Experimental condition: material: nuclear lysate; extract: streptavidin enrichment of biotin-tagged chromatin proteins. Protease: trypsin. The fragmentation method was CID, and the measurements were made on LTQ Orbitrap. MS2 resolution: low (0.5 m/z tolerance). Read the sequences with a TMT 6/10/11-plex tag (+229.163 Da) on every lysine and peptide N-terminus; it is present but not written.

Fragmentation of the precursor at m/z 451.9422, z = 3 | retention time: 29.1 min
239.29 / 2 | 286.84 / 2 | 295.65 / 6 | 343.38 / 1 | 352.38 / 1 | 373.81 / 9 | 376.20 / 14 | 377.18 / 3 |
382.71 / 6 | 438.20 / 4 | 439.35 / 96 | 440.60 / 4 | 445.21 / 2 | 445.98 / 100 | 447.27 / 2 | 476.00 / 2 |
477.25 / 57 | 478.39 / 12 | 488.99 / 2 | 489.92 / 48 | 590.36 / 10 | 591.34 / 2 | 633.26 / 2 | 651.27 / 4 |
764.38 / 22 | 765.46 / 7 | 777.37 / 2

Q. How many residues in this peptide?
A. Residues: 8.

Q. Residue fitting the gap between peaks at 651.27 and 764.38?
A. Difference 113.11, in line with leucine or isoleucine (L/I) (residue mass 113.08).

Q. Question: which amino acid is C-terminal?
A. It is lysine (K).

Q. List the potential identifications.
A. GNYSLITK
Conf.: 99%

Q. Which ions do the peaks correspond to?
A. 376.20 y(1); 477.25 y(2); 590.36 y(3); 295.65 y(3)++; 651.27 b(4); 764.38 b(5); 382.71 b(5)++; 439.35 b(6)++; 489.92 b(7)++; 633.26 b(4)-H2O; 373.81 b(5)-H2O++; 445.98 precursor-H2O+++; 377.18 y(1) isotope; 478.39 y(2) isotope; 591.34 y(3) isotope; 765.46 b(5) isotope

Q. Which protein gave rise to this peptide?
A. Zinc finger CCCH domain-containing protein 18 (ZC3H18, Q86VM9), residues 249 to 256.

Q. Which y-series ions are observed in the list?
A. y1, y2 and y3.

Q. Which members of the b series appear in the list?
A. b4, b5, b6 and b7.